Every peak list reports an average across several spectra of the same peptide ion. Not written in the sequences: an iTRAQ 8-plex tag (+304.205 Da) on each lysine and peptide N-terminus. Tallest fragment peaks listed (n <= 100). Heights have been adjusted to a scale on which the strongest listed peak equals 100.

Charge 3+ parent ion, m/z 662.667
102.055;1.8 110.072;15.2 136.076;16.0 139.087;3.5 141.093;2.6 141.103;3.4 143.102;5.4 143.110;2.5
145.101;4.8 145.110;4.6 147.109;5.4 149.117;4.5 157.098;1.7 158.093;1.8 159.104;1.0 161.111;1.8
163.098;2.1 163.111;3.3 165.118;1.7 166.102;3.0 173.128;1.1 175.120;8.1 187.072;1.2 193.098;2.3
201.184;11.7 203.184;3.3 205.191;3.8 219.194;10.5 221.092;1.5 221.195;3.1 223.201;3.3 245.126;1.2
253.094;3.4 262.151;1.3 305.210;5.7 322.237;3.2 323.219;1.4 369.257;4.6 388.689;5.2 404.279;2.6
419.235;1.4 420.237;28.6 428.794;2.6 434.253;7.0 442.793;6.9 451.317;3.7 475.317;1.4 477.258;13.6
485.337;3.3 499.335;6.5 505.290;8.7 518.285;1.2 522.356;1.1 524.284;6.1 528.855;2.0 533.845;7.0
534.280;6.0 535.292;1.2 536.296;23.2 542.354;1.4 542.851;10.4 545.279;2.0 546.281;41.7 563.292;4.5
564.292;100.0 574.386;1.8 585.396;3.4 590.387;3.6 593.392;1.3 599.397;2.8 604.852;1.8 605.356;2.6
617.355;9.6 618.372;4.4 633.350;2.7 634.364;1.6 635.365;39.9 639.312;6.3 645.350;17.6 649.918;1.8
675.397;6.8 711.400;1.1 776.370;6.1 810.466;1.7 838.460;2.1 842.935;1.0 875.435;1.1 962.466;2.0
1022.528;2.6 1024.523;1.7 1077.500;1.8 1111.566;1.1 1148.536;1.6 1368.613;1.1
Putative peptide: EAIGYADSVHDYVSR
Assignment confidence: 99%
Could also be: none
Modified residues: only the fixed ones
Theoretical neutral mass: 1984.9797 Da
Bond coverage: 13 of 14
Protein match: Bacterioferritin (bfr, P0ABD3)
Location: 103-117
Organism: Escherichia coli
Peak assignments: imm(E) 102.055; imm(H) 110.072; imm(Y) 136.076; y1-NH3 158.093; y1 175.120; y2-NH3 245.126; y2 262.151; whole tag 305.210; y6++ 388.689; b1 434.253; b2 505.290; y4 524.284; a3 590.387; b3 618.372; y5 639.312; b4 675.397; y6 776.370; a5 810.466; b5 838.460; y7 875.435; y8 962.466; b7 1024.523; y9 1077.500; b8 1111.566; y10 1148.536; y12 1368.613

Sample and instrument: Taxon: Escherichia coli. Fragmentation was carried out by HCD.